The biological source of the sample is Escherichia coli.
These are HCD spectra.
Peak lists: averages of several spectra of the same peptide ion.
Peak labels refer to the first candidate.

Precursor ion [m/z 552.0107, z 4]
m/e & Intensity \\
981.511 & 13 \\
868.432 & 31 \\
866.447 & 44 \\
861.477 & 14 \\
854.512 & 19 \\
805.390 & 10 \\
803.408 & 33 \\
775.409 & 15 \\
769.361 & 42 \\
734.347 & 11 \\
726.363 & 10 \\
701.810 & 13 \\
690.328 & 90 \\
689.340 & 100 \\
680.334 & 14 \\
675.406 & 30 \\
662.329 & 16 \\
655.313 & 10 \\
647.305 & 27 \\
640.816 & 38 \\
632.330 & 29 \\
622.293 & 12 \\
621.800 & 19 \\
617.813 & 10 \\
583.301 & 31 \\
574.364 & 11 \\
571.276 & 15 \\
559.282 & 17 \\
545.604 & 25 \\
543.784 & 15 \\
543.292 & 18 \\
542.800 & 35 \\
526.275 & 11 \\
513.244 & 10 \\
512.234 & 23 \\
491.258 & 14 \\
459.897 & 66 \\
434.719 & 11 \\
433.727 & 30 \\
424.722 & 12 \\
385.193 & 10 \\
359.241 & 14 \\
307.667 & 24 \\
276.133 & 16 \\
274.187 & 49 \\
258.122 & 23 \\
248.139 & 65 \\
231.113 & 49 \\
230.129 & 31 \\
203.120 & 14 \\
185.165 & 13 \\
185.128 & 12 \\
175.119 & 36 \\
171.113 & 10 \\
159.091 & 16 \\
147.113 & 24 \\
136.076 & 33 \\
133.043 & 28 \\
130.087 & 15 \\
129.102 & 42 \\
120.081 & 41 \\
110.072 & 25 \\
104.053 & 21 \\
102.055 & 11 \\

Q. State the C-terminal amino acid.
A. R, that is, arginine.

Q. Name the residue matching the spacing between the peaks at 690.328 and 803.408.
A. Taking the difference yields 113.080, in agreement with leucine or isoleucine (L/I), residue mass 113.084.

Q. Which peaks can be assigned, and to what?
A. 175.119 (y1 +R); 274.187 (y2 +V); 526.275 (y4 +HD); 655.313 (y5 +E); 769.361 (y6 +N); 868.432 (y7 +V); 434.719 (y7++); 981.511 (y8 +L); 491.258 (y8++); 571.276 (y9++ +C[Carbamidomethyl]); 621.800 (y10++ +T); 701.810 (y11++ +C[Carbamidomethyl]); 559.282 (b5); 690.328 (b6 +M); 803.408 (b7 +L); 662.329 (a6); 775.409 (a7); 102.055 (immonium E); 104.053 (immonium M); 110.072 (immonium H); 133.043 (immonium C(cam)); 622.293 (y10++ iso1)

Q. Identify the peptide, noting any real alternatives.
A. SVRDTMLC[Carbamidomethyl]TC[Carbamidomethyl]LVNEHDVR
P(correct): 0.99
Alternatives: nothing close